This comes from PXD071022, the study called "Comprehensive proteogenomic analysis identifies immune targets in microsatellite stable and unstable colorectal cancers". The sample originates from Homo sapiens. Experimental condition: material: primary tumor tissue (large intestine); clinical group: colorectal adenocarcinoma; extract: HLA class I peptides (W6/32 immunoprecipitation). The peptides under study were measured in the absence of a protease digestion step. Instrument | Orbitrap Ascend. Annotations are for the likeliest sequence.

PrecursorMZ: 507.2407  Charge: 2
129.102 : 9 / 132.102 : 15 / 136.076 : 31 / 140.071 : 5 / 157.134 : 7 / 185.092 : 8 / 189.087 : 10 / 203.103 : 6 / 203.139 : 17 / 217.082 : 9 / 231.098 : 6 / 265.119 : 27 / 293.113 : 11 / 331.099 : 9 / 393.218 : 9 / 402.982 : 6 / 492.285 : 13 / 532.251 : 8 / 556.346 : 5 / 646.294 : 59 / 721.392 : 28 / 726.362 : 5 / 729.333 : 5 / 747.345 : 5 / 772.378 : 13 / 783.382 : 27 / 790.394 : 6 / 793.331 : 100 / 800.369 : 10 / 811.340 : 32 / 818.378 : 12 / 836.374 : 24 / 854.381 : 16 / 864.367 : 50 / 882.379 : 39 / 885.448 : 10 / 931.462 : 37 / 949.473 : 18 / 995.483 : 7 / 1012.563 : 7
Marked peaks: 132.102 y1 +I; 203.139 y2 +A; 783.382 y7; 231.098 b2 +ET; 811.340 b7; 882.379 b8 +A; 532.251 b4-H2O; 646.294 b6-H2O; 747.345 b7-CH4SO; 793.331 b7-H2O; 818.378 b8-CH4SO; 864.367 b8-H2O; 203.103 a2; 854.381 a8; 265.119 internal TY; 136.076 imm(Y)
Candidate sequences: {"ETYRGGM(ox)AI": "90%"}
PTMs: oxidation on M7 | Elemental formula: C42H68N12O15S | Monoisotopic mass: 1012.4648 Da | Precursor error: +2.0 ppm | Matched intensity: 62% | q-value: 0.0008 | Organism: Homo sapiens | Observed mass: 1012.467 Da